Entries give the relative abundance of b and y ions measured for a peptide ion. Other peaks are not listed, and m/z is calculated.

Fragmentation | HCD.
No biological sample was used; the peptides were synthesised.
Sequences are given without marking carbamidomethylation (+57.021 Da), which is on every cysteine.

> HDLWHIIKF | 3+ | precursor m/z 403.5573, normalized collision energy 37
<peak mz="166.086" i="45"/> "y1",<peak mz="253.093" i="49"/> "b2",<peak mz="294.181" i="100"/> "y2",<peak mz="345.161" i="28"/> "b5^2",<peak mz="366.177" i="31"/> "b3"
<peak mz="407.265" i="25"/> "y3",<peak mz="552.257" i="20"/> "b4",<peak mz="689.315" i="26"/> "b5",<peak mz="802.399" i="4"/> "b6"

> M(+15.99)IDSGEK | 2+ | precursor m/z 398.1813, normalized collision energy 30
<peak mz="147.113" i="48"/> "y1",<peak mz="276.155" i="9"/> "y2",<peak mz="420.209" i="38"/> "y4",<peak mz="535.236" i="100"/> "y5",<peak mz="648.320" i="14"/> "y6"

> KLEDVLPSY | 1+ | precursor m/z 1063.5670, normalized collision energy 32
<peak mz="182.081" i="3"/> "y1",<peak mz="242.186" i="14"/> "b2",<peak mz="269.113" i="12"/> "y2",<peak mz="366.166" i="43"/> "y3",<peak mz="371.229" i="35"/> "b3"
<peak mz="479.250" i="13"/> "y4",<peak mz="486.256" i="56"/> "b4",<peak mz="585.324" i="69"/> "b5",<peak mz="698.408" i="100"/> "b6",<peak mz="795.461" i="3"/> "b7"
<peak mz="882.493" i="3"/> "b8"

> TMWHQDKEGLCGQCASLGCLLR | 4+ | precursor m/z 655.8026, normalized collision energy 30
<peak mz="175.119" i="10"/> "y1",<peak mz="233.095" i="7"/> "b2",<peak mz="281.163" i="2"/> "y4^2",<peak mz="288.203" i="7"/> "y2",<peak mz="309.673" i="3"/> "y5^2"
<peak mz="366.215" i="4"/> "y6^2",<peak mz="401.287" i="10"/> "y3",<peak mz="409.731" i="1"/> "y7^2",<peak mz="419.175" i="1"/> "b3",<peak mz="524.562" i="7"/> "b13^3"
<peak mz="556.234" i="3"/> "b4",<peak mz="561.318" i="15"/> "y4",<peak mz="577.906" i="5"/> "b14^3",<peak mz="589.294" i="1"/> "y10^2",<peak mz="613.785" i="3"/> "b10^2"
<peak mz="618.339" i="100"/> "y5",<peak mz="630.596" i="4"/> "b16^3",<peak mz="684.292" i="3"/> "b5",<peak mz="693.800" i="6"/> "b11^2",<peak mz="722.311" i="5"/> "b12^2"
<peak mz="731.423" i="22"/> "y6",<peak mz="778.336" i="3"/> "b20^3",<peak mz="786.340" i="20"/> "b13^2",<peak mz="818.455" i="41"/> "y7",<peak mz="866.355" i="7"/> "b14^2"
<peak mz="889.492" i="9"/> "y8",<peak mz="901.874" i="4"/> "b15^2",<peak mz="927.414" i="2"/> "b7",<peak mz="945.390" i="4"/> "b16^2"

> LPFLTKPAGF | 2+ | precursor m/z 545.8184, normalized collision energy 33
<peak mz="166.086" i="7"/> "y1",<peak mz="211.144" i="22"/> "b2",<peak mz="223.108" i="5"/> "y2",<peak mz="294.145" i="2"/> "y3",<peak mz="358.213" i="23"/> "b3"
<peak mz="391.198" i="57"/> "y4",<peak mz="440.750" i="1"/> "y8^2",<peak mz="471.297" i="4"/> "b4",<peak mz="489.276" i="100"/> "y9^2",<peak mz="519.293" i="19"/> "y5"
<peak mz="620.340" i="42"/> "y6",<peak mz="700.439" i="2"/> "b6",<peak mz="733.424" i="61"/> "y7",<peak mz="868.529" i="1"/> "b8",<peak mz="880.493" i="59"/> "y8"
<peak mz="925.551" i="1"/> "b9",<peak mz="977.545" i="10"/> "y9"

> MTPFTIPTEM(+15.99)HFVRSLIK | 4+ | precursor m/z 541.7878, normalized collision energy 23
<peak mz="147.113" i="3"/> "y1",<peak mz="187.144" i="1"/> "y3^2",<peak mz="233.095" i="27"/> "b2",<peak mz="260.197" i="1"/> "y2",<peak mz="491.934" i="35"/> "y12^3"
<peak mz="529.629" i="1"/> "y13^3",<peak mz="563.312" i="1"/> "y14^3",<peak mz="578.264" i="7"/> "b5",<peak mz="638.348" i="4"/> "y10^2",<peak mz="644.685" i="100"/> "y16^3"
<peak mz="673.346" i="3"/> "b17^3",<peak mz="678.368" i="9"/> "y17^3",<peak mz="688.871" i="5"/> "y11^2",<peak mz="737.398" i="58"/> "y12^2",<peak mz="793.940" i="4"/> "y13^2"
<peak mz="844.464" i="17"/> "y14^2",<peak mz="917.998" i="5"/> "y15^2"

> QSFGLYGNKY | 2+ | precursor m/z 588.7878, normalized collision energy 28
<peak mz="182.081" i="16"/> "y1",<peak mz="216.098" i="22"/> "b2",<peak mz="310.176" i="21"/> "y2",<peak mz="322.656" i="2"/> "y5^2",<peak mz="363.166" i="8"/> "b3"
<peak mz="379.198" i="1"/> "y6^2",<peak mz="407.708" i="1"/> "y7^2",<peak mz="420.188" i="4"/> "b4",<peak mz="424.219" i="9"/> "y3",<peak mz="481.241" i="73"/> "y4"
<peak mz="481.243" i="73"/> "y8^2",<peak mz="498.251" i="14"/> "b9^2",<peak mz="533.272" i="5"/> "b5",<peak mz="644.304" i="100"/> "y5",<peak mz="696.335" i="2"/> "b6"
<peak mz="753.357" i="1"/> "b7",<peak mz="757.388" i="17"/> "y6",<peak mz="814.409" i="50"/> "y7",<peak mz="867.400" i="3"/> "b8",<peak mz="961.478" i="43"/> "y8"
<peak mz="995.495" i="2"/> "b9",<peak mz="1048.510" i="18"/> "y9"

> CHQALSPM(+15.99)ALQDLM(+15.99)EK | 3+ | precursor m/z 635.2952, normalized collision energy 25
<peak mz="147.113" i="3"/> "y1",<peak mz="298.097" i="4"/> "b2",<peak mz="397.684" i="10"/> "b7^2",<peak mz="423.191" i="6"/> "y3",<peak mz="426.155" i="2"/> "b3"
<peak mz="446.726" i="10"/> "y7^2",<peak mz="471.202" i="34"/> "b8^2",<peak mz="497.193" i="8"/> "b4",<peak mz="506.721" i="34"/> "b9^2",<peak mz="536.275" i="9"/> "y4"
<peak mz="604.289" i="100"/> "y10^2",<peak mz="610.277" i="21"/> "b5",<peak mz="647.805" i="11"/> "y11^2",<peak mz="651.302" i="25"/> "y5",<peak mz="697.309" i="46"/> "b6"
<peak mz="779.360" i="57"/> "y6",<peak mz="892.444" i="18"/> "y7",<peak mz="941.397" i="4"/> "b8",<peak mz="963.482" i="23"/> "y8",<peak mz="1012.434" i="21"/> "b9"
<peak mz="1110.517" i="4"/> "y9",<peak mz="1125.518" i="3"/> "b10"

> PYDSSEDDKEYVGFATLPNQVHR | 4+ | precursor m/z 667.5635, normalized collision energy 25
<peak mz="175.119" i="9"/> "y1",<peak mz="206.127" i="2"/> "y3^2",<peak mz="261.123" i="8"/> "b2",<peak mz="312.178" i="18"/> "y2",<peak mz="375.704" i="67"/> "y6^2"
<peak mz="376.150" i="5"/> "b3",<peak mz="411.246" i="4"/> "y3",<peak mz="432.246" i="8"/> "y7^2",<peak mz="482.770" i="4"/> "y8^2",<peak mz="539.305" i="4"/> "y4"
<peak mz="583.728" i="4"/> "b10^2",<peak mz="591.823" i="3"/> "y10^2",<peak mz="620.333" i="7"/> "y11^2",<peak mz="625.323" i="14"/> "y16^3",<peak mz="653.348" i="10"/> "y5"
<peak mz="665.260" i="6"/> "b11^2",<peak mz="669.867" i="5"/> "y12^2",<peak mz="714.794" i="7"/> "b12^2",<peak mz="735.691" i="4"/> "y19^3",<peak mz="743.304" i="6"/> "b13^2"
<peak mz="750.401" i="100"/> "y6",<peak mz="751.399" i="43"/> "y13^2",<peak mz="794.284" i="6"/> "b7",<peak mz="803.044" i="16"/> "y21^3",<peak mz="815.920" i="4"/> "y14^2"
<peak mz="816.839" i="7"/> "b14^2",<peak mz="852.357" i="15"/> "b15^2",<peak mz="857.398" i="9"/> "y22^3",<peak mz="863.485" i="5"/> "y7",<peak mz="902.881" i="11"/> "b16^2"
<peak mz="964.532" i="4"/> "y8"

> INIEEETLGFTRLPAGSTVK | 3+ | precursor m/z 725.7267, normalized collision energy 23
<peak mz="147.113" i="2"/> "y1",<peak mz="228.134" i="84"/> "b2",<peak mz="246.181" i="1"/> "y2",<peak mz="341.218" i="20"/> "b3",<peak mz="464.782" i="1"/> "y9^2"
<peak mz="470.261" i="8"/> "b4",<peak mz="515.306" i="4"/> "y10^2",<peak mz="588.840" i="6"/> "y11^2",<peak mz="599.304" i="3"/> "b5",<peak mz="617.351" i="20"/> "y12^2"
<peak mz="659.372" i="10"/> "y7",<peak mz="673.893" i="8"/> "y13^2",<peak mz="702.362" i="3"/> "b12^2",<peak mz="724.417" i="19"/> "y14^2",<peak mz="728.346" i="2"/> "b6"
<peak mz="758.904" i="2"/> "b13^2",<peak mz="772.456" i="1"/> "y8",<peak mz="788.938" i="27"/> "y15^2",<peak mz="829.394" i="1"/> "b7",<peak mz="853.460" i="63"/> "y16^2"
<peak mz="917.981" i="98"/> "y17^2",<peak mz="942.478" i="3"/> "b8",<peak mz="965.499" i="2"/> "b18^2",<peak mz="974.523" i="100"/> "y18^2",<peak mz="1015.034" i="2"/> "b19^2"
<peak mz="1031.544" i="29"/> "y19^2"

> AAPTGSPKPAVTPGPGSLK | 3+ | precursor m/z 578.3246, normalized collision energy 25
<peak mz="143.081" i="15"/> "b2",<peak mz="147.113" i="2"/> "y1",<peak mz="240.134" i="2"/> "b3",<peak mz="251.155" i="1"/> "y5^2",<peak mz="260.197" i="1"/> "y2"
<peak mz="328.192" i="62"/> "y7^2",<peak mz="341.182" i="3"/> "b4",<peak mz="378.716" i="19"/> "y8^2",<peak mz="398.203" i="1"/> "b5",<peak mz="439.740" i="1"/> "b10^2"
<peak mz="485.235" i="4"/> "b6",<peak mz="489.274" i="2"/> "b11^2",<peak mz="501.303" i="6"/> "y5",<peak mz="512.295" i="17"/> "y11^2",<peak mz="539.798" i="4"/> "b12^2"
<peak mz="558.325" i="9"/> "y6",<peak mz="576.343" i="2"/> "y12^2",<peak mz="624.869" i="12"/> "y13^2",<peak mz="655.377" i="100"/> "y7",<peak mz="668.385" i="7"/> "y14^2"
<peak mz="696.896" i="51"/> "y15^2",<peak mz="710.383" i="1"/> "b8",<peak mz="737.388" i="1"/> "b17^2",<peak mz="747.420" i="45"/> "y16^2",<peak mz="756.425" i="19"/> "y8"
<peak mz="795.946" i="89"/> "y17^2",<peak mz="855.493" i="4"/> "y9",<peak mz="878.473" i="1"/> "b10",<peak mz="926.531" i="2"/> "y10",<peak mz="977.541" i="6"/> "b11"
<peak mz="1023.583" i="9"/> "y11",<peak mz="1078.589" i="7"/> "b12"